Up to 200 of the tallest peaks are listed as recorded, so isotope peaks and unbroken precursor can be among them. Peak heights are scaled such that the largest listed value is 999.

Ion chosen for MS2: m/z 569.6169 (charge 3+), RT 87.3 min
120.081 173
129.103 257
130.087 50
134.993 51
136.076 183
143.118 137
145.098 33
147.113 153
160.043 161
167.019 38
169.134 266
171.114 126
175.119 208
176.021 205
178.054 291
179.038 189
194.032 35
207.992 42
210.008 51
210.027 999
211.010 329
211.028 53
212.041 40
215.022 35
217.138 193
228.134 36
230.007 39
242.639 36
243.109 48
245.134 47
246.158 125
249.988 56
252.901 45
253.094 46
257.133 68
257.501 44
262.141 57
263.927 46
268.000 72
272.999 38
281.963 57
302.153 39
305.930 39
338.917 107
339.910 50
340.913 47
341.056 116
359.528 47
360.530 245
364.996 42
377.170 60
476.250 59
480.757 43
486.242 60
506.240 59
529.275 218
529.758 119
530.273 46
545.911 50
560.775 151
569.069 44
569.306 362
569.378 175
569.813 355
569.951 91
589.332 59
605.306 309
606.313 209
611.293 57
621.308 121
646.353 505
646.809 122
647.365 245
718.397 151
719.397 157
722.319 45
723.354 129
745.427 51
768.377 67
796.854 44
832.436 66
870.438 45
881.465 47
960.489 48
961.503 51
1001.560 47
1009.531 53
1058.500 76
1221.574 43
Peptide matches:
1. VAMLAYSTFGHPAGER, 99%
PTMs: none; Precursor error: +2.5 ppm; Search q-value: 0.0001; Order not shown by the fragments: V1-A2, G10-H11, P12-E15
Peaks accounted for: 120.081: immonium F | 136.076: immonium Y | 143.118: a2+ | 171.114: b2+ | 175.119: y1+ | 302.153: b3+ | 486.242: y9++ | 529.275: y5+ | 529.758: y10++ | 611.293: y11++ | 646.809: y12++ | 723.354: y7+ | 870.438: y8+ | 1058.500: y10+ | 1221.574: y11+

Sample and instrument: Peptides were produced with trypsin as the protease. MS used: Q Exactive.